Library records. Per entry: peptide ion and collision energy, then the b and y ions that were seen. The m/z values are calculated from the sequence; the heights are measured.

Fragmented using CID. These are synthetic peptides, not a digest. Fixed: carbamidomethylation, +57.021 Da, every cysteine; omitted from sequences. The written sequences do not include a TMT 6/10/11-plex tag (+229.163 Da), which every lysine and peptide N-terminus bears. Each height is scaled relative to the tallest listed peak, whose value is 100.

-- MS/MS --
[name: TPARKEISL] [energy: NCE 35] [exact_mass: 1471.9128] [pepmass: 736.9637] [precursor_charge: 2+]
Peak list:
331.218 (28) "b1"
332.218 (4) "y3"
487.813 (2) "y6++"
499.308 (3) "b3"
506.837 (18) "b5++"
523.332 (1) "y7++"
571.358 (91) "b6++"
571.858 (93) "y8++"
627.900 (43) "b7++"
655.409 (8) "b4"
671.416 (100) "b8++"
818.518 (15) "y5"
974.620 (3) "y6"
1012.667 (2) "b5"
1045.657 (1) "y7"
1141.709 (5) "b6"
1142.709 (55) "y8"
1254.793 (3) "b7"

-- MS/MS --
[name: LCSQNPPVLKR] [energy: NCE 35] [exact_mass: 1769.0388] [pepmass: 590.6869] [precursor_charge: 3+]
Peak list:
175.119 (8) "y1"
266.692 (3) "y2++"
323.234 (3) "y3++"
343.254 (20) "b1"
372.768 (2) "y4++"
421.295 (8) "y5++"
469.821 (76) "y6++"
503.285 (29) "b2"
526.843 (21) "y7++"
532.377 (8) "y2"
634.388 (14) "y9++"
645.461 (8) "y3"
714.403 (97) "y10++"
718.376 (34) "b4"
744.529 (6) "y4"
798.471 (58) "b10++"
832.418 (100) "b5"
841.582 (26) "y5"
929.471 (1) "b6"
938.635 (35) "y6"
1052.678 (6) "y7"
1125.592 (3) "b8"
1238.677 (3) "b9"
1267.768 (2) "y9"

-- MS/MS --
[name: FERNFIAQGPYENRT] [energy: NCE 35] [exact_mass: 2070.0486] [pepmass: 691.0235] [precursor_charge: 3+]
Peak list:
331.695 (8) "b3++"
377.239 (4) "b1"
388.716 (8) "b4++"
390.210 (33) "y3"
418.698 (2) "y7++"
462.250 (12) "b5++"
506.281 (10) "b2"
519.252 (23) "y4"
554.311 (19) "b7++"
618.340 (44) "b8++"
646.851 (27) "b9++"
682.315 (2) "y5"
695.377 (4) "b10++"
776.909 (33) "b11++"
779.368 (17) "y6"
783.395 (13) "y13++"
836.390 (31) "y7"
841.430 (100) "b12++"
847.916 (2) "y14++"
898.452 (10) "b13++"
923.494 (4) "b5"
964.448 (8) "y8"
1035.485 (17) "y9"
1036.578 (12) "b6"
1107.615 (6) "b7"
1148.569 (4) "y10"
1235.673 (4) "b8"
1292.695 (2) "b9"
1295.638 (2) "y11"

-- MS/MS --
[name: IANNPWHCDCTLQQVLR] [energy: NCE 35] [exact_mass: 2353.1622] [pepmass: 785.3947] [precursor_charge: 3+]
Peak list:
288.203 (2) "y2"
343.254 (10) "b1"
387.271 (5) "y3"
414.291 (10) "b2"
509.279 (5) "y8++"
515.330 (12) "y4"
528.334 (19) "b3"
531.788 (17) "b7++"
611.803 (17) "b8++"
642.377 (100) "b4"
643.389 (55) "y5"
646.808 (5) "y10++"
669.317 (40) "b9++"
715.337 (79) "y11++"
739.430 (14) "b5"
749.332 (33) "b10++"
756.473 (24) "y6"
799.856 (7) "b11++"
808.377 (5) "y12++"
856.903 (24) "y13++"
857.520 (38) "y7"
920.427 (19) "b13++"
925.509 (79) "b6"
970.946 (5) "y15++"
984.456 (24) "b14++"
1006.465 (14) "y16++"
1017.551 (31) "y8"
1033.990 (21) "b15++"
1062.568 (12) "b7"
1090.533 (21) "b16++"
1132.578 (36) "y9"
1292.609 (60) "y10"
1429.667 (24) "y11"
1615.747 (2) "y12"

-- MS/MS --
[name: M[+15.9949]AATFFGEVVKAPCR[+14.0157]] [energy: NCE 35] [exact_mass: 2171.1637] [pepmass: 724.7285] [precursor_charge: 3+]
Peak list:
536.829 (2) "y7++"
703.395 (100) "y10++"
828.465 (1) "b11++"
863.984 (2) "b12++"
898.490 (2) "y14++"